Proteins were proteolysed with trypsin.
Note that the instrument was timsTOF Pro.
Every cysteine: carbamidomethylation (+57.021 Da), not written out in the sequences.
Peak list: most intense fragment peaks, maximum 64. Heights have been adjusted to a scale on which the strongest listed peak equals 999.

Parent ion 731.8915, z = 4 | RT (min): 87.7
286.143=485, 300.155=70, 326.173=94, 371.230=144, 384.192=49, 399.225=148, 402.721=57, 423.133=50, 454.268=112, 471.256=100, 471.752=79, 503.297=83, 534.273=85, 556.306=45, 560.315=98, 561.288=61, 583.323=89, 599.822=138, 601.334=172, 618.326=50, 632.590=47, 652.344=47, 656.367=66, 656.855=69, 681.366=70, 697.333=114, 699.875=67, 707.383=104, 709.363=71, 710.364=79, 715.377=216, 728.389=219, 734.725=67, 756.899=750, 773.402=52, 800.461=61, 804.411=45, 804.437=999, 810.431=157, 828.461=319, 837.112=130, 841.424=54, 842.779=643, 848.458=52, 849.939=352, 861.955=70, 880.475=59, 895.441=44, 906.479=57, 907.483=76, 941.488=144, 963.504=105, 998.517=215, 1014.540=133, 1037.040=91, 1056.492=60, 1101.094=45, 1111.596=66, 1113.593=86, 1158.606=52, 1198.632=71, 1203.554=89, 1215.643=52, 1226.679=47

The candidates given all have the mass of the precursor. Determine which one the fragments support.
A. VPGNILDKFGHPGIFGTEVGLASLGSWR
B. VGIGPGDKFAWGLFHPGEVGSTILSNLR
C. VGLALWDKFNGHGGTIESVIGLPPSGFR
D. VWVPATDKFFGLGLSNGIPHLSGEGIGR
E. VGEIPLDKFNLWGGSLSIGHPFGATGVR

E, VGEIPLDKFNLWGGSLSIGHPFGATGVR.

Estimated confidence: 99%
Fragment annotation:
- 503.297: y5
- 560.315: y6
- 707.383: y7
- 804.437: y8
- 402.721: y8^2
- 941.488: y9
- 471.256: y9^2
- 998.517: y10
- 1111.596: y11
- 556.306: y11^2
- 1198.632: y12
- 599.822: y12^2
- 656.367: y13^2
- 699.875: y14^2
- 728.389: y15^2
- 756.899: y16^2
- 849.939: y17^2
- 906.479: y18^2
- 963.504: y19^2
- 1037.040: y20^2
- 1101.094: y21^2
- 1158.606: y22^2
- 810.431: y23^3
- 842.779: y24^3
- 880.475: y25^3
- 286.143: b3
- 399.225: b4
- 1113.593: b10
- 1226.679: b11
- 907.483: b17^2
- 841.424: y17-17^2
- 371.230: a4
- 300.155: internal GEI
- 326.173: internal PLD
- 454.268: internal PLDK
- 601.334: internal PLDKF
- 715.377: internal PLDKFN
Probably mixed in: TCFDMLYDLMR [z=2] - y4 534.273, y5 697.333, y8 1056.492, y9 1203.554